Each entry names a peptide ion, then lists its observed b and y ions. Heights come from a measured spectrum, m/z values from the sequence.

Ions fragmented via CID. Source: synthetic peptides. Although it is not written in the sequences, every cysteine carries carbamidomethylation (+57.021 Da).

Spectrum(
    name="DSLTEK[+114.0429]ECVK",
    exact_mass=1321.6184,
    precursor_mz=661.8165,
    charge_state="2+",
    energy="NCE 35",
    ions=[(203.066, 200, "b2"), (246.181, 500, "y2"), (316.150, 400, "b3"), (389.200, 500, "y5^2+"), (406.212, 2200, "y3"), (417.198, 1000, "b4"), (453.721, 300, "y6^2+"), (504.245, 4700, "y7^2+"), (535.254, 3701, "y4"), (539.229, 400, "b8^2+"), (546.241, 500, "b5"), (560.787, 5200, "y8^2+"), (588.764, 300, "b9^2+"), (604.303, 10000, "y9^2+"), (777.392, 5000, "y5"), (788.378, 1300, "b6"), (906.435, 4800, "y6"), (917.421, 1000, "b7"), (1007.483, 6299, "y7"), (1077.452, 400, "b8"), (1120.567, 200, "y8"), (1176.520, 3201, "b9")]
)

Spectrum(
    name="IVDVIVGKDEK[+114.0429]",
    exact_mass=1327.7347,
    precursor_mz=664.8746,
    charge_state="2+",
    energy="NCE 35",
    ions=[(213.160, 500, "b2"), (261.156, 1400, "y1"), (328.187, 2900, "b3"), (390.198, 500, "y2"), (395.209, 300, "y6^2+"), (412.766, 300, "b8^2+"), (427.255, 3401, "b4"), (451.751, 300, "y7^2+"), (501.285, 300, "y8^2+"), (505.225, 800, "y3"), (534.800, 300, "b10^2+"), (540.339, 4199, "b5"), (558.798, 1200, "y9^2+"), (608.333, 6602, "y10^2+"), (633.320, 1899, "y4"), (639.408, 3501, "b6"), (690.342, 10000, "y5"), (696.429, 500, "b7"), (789.410, 8398, "y6"), (824.524, 300, "b8"), (902.494, 4800, "y7"), (939.551, 1000, "b9"), (1001.563, 800, "y8"), (1068.594, 1899, "b10"), (1116.589, 1600, "y9")]
)

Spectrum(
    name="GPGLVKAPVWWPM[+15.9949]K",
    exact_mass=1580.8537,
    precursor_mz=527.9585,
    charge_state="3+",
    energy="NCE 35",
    ions=[(155.081, 200, "b2"), (212.103, 500, "b3"), (276.679, 200, "b6^2+"), (289.144, 400, "y4^2+"), (294.148, 100, "y2"), (325.187, 1700, "b4"), (360.724, 2100, "b8^2+"), (382.183, 3799, "y5^2+"), (391.201, 3301, "y3"), (410.258, 1300, "b9^2+"), (424.255, 1200, "b5"), (480.244, 1100, "y7^2+"), (503.298, 3999, "b10^2+"), (515.763, 500, "y8^2+"), (552.350, 200, "b6"), (577.280, 2600, "y4"), (579.810, 2400, "y9^2+"), (596.337, 1899, "b11^2+"), (623.388, 700, "b7"), (629.344, 10000, "y10^2+"), (685.886, 1200, "y11^2+"), (714.397, 8101, "y12^2+"), (718.381, 600, "b13^2+"), (720.440, 200, "b8"), (763.360, 3799, "y5"), (819.509, 2500, "b9"), (862.428, 200, "y6"), (959.481, 200, "y7"), (1005.588, 500, "b10"), (1030.518, 100, "y8")]
)

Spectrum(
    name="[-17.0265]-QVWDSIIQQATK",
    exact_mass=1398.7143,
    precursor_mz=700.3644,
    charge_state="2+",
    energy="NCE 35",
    ions=[(248.160, 1200, "y2"), (319.198, 1300, "y3"), (397.187, 1100, "b3"), (447.256, 3501, "y4"), (502.275, 100, "y9^2+"), (512.214, 3799, "b4"), (575.315, 8398, "y5"), (595.314, 3501, "y10^2+"), (599.246, 2600, "b5"), (644.848, 400, "y11^2+"), (688.399, 10000, "y6"), (712.330, 3301, "b6"), (801.483, 1899, "y7"), (825.414, 7002, "b7"), (888.515, 2200, "y8"), (953.473, 500, "b8"), (1003.542, 1300, "y9"), (1081.531, 900, "b9"), (1152.568, 3000, "b10"), (1253.616, 2200, "b11")]
)